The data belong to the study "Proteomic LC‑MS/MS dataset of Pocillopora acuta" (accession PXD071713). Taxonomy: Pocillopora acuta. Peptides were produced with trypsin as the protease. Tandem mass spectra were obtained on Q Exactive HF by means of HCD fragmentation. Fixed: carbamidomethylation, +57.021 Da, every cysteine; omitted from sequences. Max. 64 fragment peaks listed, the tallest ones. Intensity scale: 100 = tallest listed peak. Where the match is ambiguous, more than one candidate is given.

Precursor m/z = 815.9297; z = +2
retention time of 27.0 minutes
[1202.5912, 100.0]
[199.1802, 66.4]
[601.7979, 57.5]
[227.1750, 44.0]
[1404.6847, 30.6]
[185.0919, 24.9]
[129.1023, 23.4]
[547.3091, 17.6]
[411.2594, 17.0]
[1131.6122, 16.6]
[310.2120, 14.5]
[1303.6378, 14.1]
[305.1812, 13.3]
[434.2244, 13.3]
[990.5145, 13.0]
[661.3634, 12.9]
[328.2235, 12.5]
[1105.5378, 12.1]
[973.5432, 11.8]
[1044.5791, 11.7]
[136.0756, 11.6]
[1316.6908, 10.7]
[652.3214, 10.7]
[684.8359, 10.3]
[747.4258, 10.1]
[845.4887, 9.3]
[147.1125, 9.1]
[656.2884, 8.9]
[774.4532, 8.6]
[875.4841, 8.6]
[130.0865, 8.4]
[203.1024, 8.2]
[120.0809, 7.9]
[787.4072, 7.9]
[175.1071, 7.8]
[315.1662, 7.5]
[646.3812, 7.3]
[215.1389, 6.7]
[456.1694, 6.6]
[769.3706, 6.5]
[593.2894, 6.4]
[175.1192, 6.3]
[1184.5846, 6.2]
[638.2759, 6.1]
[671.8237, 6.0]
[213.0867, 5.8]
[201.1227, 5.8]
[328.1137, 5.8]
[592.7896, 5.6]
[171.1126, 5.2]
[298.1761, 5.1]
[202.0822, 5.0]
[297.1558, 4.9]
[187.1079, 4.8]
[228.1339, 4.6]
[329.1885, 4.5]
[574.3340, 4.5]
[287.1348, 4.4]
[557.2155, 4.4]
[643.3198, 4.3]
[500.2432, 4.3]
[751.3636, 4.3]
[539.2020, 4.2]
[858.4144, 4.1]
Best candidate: LITTPDDQTVIEGTK, probability 99%
Molecular formula: C70H119N17O27
Precursor mass error: -0.8 ppm
Explained intensity: 74%
Bond coverage: 12 of 14
Protein match: Uncharacterized protein (PMEA_00004703, A0AAU9WFD2)
Precursor neutral mass: 1629.845 Da
Residues the ladder does not order: G13-T14
Identified fragments: 129.10 (y1-18), 130.09 (y1-17), 147.11 (y1), 175.11 (TT-28 internal), 185.09 (PD-28 internal), 199.18 (a2), 201.12 (TV internal), 203.10 (TT internal), 213.09 (PD internal), 215.14 (IT internal), 227.18 (b2), 305.18 (y3), 310.21 (b3-18), 328.11 (PDD internal), 328.22 (b3), 411.26 (b4-18), 434.22 (y4), 456.17 (PDDQ internal), 547.31 (y5), 592.79 (y11-18^2), 593.29 (y11-17^2), 601.80 (y11^2), 643.32 (y12-18^2), 646.38 (y6), 652.32 (y12^2), 656.29 (PDDQTV internal), 747.43 (y7), 875.48 (y8), 990.51 (y9), 1105.54 (y10), 1184.58 (y11-18), 1202.59 (y11), 1303.64 (y12), 1404.68 (y13)
Apparently also in the isolation window: NSLNASAQAISGTGALR, charge 2, m/z 815.93; its peaks: 175.12 (y1), 202.08 (b2), 315.17 (b3), 500.24 (b5), 574.33 (y6), 661.36 (y7), 845.49 (y9), 973.54 (y10), 1044.58 (y11), 1131.61 (y12), 1316.69 (y14)